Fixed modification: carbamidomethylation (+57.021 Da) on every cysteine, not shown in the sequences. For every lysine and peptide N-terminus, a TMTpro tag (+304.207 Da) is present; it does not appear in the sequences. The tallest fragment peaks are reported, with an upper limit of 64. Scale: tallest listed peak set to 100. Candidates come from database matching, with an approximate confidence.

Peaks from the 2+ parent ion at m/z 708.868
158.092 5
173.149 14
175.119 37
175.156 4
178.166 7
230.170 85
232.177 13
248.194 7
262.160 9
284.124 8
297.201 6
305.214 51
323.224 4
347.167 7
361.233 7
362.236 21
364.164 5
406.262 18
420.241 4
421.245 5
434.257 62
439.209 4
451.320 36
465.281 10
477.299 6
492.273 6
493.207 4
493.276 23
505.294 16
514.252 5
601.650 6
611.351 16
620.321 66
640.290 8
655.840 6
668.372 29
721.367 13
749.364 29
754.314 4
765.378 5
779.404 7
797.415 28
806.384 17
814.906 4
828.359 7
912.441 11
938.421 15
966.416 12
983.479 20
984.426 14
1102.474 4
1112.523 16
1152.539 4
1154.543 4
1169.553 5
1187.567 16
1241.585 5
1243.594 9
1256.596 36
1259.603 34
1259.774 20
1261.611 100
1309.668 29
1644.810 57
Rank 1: EADEGCK (0.99)
PTMs: only the fixed ones
Calculated monoisotopic mass: 1415.7212 Da
Intensity explained: 40%
Cleavages seen: 6 of 6
Protein's organism: Mus musculus
Neutral mass: 1415.721 Da
Stretches of unproven order: none
Peak identities:
305.21,tag ion
406.26,a1
434.26,b1
451.32,y1
477.30,a2
505.29,b2
611.35,y2
620.32,b3
668.37,y3
721.37,a4
749.36,b4
779.40,y4-H2O
797.42,y4
806.38,b5
912.44,y5
938.42,a6
966.42,b6
983.48,y6

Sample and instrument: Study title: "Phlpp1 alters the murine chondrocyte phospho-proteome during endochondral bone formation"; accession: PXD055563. The sample derives from Mus musculus. The sample: material: chondrocytes; extract: total protein (unenriched); fraction: 01. The protease used was trypsin. Tandem mass spectra were obtained on Orbitrap Fusion Lumos.